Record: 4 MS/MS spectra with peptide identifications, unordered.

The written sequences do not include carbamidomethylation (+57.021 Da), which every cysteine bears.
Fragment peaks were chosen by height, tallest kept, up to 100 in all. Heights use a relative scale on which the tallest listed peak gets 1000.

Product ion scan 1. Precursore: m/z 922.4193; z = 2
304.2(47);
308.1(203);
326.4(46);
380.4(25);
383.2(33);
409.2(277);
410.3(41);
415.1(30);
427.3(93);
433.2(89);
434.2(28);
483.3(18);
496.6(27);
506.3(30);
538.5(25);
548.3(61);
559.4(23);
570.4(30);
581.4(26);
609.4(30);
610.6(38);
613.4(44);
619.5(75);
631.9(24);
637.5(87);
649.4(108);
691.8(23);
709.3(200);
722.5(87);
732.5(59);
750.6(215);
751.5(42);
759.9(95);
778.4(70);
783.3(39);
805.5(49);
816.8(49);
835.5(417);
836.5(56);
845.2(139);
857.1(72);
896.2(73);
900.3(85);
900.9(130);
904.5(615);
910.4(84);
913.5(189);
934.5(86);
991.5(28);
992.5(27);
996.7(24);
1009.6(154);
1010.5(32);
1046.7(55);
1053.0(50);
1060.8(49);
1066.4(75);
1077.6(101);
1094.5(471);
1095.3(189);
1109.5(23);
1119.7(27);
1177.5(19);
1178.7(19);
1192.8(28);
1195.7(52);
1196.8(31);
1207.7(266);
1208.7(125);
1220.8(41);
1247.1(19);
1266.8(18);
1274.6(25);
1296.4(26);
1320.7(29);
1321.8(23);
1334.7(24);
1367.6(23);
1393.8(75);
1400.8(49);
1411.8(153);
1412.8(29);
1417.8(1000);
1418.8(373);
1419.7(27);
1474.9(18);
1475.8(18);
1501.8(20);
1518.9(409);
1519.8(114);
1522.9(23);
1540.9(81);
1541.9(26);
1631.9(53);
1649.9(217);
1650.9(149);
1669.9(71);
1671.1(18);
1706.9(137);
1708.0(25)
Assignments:
ion	m/z
y2 +ER	304.2
y3 +E	433.2
y4 +D	548.3
y5 +T	649.4
y6 +E	778.4
y7 +G	835.5
y8 +V	934.5
y9 +C	1094.5
y10 +I	1207.7
y11 +I	1320.7
y12 +P	1417.8
y12++	709.3
y13 +T	1518.9
y13++	759.9
y14 +M	1649.9
y15 +G	1706.9
b3 +HGM	326.4
b4 +T	427.3
b6 +PI	637.5
b7 +I	750.6
b9 +CV	1009.6
b11 +GE	1195.7
b13 +TD	1411.8
b14 +E	1540.9
b15 +E	1669.9
y9-NH3	1077.6
y12-NH3	1400.8
y13-NH3	1501.8
y14-H2O	1631.9
y15-H2O++	845.2
b3-H2O	308.1
b4-H2O	409.2
b5-H2O	506.3
b6-H2O	619.5
b7-H2O	732.5
b13-H2O	1393.8
b14-H2O	1522.9
a6	609.4
a7	722.5
precursor-H2O++	913.5
y3 13C	434.2
b7 13C	751.5
y7 13C	836.5
b9 13C	1010.5
y9 13C	1095.3
b11 13C	1196.8
y10 13C	1208.7
y11 13C	1321.8
b13 13C	1412.8
y12 13C	1418.8
y13 13C	1519.8
b14 13C	1541.9
y14 13C	1650.9
b15 13C	1671.1
y15 13C	1708.0
Best candidate: HGMTPIICVGETDEER [99%]

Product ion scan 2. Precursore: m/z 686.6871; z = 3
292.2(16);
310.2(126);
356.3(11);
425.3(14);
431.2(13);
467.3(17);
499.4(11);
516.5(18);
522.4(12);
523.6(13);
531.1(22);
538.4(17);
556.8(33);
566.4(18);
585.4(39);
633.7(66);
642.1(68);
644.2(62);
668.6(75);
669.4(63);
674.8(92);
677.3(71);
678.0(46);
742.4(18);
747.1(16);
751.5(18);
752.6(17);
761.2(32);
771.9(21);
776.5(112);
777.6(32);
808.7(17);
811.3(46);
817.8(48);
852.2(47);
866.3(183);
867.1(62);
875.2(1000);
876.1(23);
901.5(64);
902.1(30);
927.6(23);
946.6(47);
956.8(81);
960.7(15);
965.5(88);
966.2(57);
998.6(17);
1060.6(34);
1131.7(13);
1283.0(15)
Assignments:
ion	m/z
y2 +YK	310.2
y6	776.5
y8 +GI	946.6
y9 +N	1060.6
y9++	531.1
y13++	771.9
y14++ +C	852.2
y15++ +V	901.5
y16++ +K	965.5
y16+++	644.2
b7	927.6
b8 +A	998.6
b9++ +N	556.8
b10++ +G	585.4
b11++ +I	642.1
b13++ +TH	761.2
b14++ +I	817.8
b15++ +D	875.2
b15-H2O++	866.3
b16++ or y16-H2O++	956.8
y6 13C	777.6
Best candidate: KKVCYFTANGITHIDYK [99%]

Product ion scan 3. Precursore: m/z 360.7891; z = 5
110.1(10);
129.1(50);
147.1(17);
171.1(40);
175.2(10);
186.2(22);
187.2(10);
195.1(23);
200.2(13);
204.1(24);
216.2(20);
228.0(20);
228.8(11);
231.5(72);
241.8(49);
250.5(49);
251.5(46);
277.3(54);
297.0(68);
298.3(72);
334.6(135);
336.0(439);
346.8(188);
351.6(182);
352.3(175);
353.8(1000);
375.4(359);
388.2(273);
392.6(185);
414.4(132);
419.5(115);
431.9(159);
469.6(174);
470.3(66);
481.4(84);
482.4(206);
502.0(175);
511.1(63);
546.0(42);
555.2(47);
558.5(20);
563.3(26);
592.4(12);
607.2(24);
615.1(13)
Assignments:
ion	m/z
y2 +GK	204.1
y3++ +H	171.1
y5 +VD	555.2
y6++ +H	346.8
y7++ +G	375.4
y8++ +I	431.9
b2 +SK	216.2
b4++ +EH	241.8
b5++ +A	277.3
b6++ +N	334.6
b8++ +IG	419.5
b9++ +T	469.6
y1-H2O	129.1
y2-H2O	186.2
y9++ or b4	482.4
Best candidate: SKEHANIGTIGHVDHGK [99%]

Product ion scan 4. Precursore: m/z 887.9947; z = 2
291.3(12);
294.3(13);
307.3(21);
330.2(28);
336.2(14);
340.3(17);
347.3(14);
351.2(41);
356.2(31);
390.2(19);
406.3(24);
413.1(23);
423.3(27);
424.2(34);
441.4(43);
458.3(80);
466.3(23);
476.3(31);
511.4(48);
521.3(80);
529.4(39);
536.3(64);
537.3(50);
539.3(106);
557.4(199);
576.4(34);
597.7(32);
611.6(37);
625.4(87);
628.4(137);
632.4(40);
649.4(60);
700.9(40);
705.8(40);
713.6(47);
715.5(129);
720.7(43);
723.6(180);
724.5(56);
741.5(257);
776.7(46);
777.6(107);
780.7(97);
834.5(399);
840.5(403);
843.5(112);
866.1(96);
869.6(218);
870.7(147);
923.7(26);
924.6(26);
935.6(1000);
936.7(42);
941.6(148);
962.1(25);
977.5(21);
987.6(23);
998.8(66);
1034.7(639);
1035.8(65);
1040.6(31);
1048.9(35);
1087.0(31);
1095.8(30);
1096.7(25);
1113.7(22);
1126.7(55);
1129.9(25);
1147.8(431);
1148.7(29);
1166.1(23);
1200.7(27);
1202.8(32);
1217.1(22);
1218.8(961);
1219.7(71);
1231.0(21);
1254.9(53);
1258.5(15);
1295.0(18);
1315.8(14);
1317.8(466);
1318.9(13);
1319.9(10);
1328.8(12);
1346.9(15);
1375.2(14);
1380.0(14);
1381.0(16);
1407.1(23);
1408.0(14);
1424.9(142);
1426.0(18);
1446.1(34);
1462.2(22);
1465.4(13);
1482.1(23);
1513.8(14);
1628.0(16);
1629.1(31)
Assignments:
ion	m/z
y2 +FK	294.3
y3 +G	351.2
y5 +GI	521.3
y6 +Q	649.4
y8 +GA	777.6
y9 +G	834.5
y10 +T	935.6
y11 +V	1034.7
y12 +L	1147.8
y13 +A	1218.8
y14 +V	1317.8
y16++ +NK	780.7
b3 +TNN	330.2
b4 +K	458.3
b5 +V	557.4
b6 +A	628.4
b7 +L	741.5
b8 +V	840.5
b9 +T	941.6
b12 +GGA	1126.7
b13 +Q	1254.9
b15 +GI	1424.9
b17 +GF	1629.1
y6-NH3	632.4
y13-H2O	1200.7
b4-NH3	441.4
b5-H2O	539.3
b9-H2O	923.7
b9-NH3	924.6
a5	529.4
a7	713.6
b7-H2O or y15++	723.6
y10 13C	936.7
y11 13C	1035.8
y12 13C	1148.7
y13 13C	1219.7
y14 13C	1318.9
b15 13C	1426.0
Best candidate: TNNKVALVTGGAQGIGFK [99%]

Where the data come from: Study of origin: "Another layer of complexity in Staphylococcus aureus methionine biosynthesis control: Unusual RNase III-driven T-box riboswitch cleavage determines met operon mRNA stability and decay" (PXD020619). Sample origin: Staphylococcus aureus subsp. aureus str. Newman. Protease used: trypsin. Fragments were measured at unit resolution, so match them within 0.5 m/z.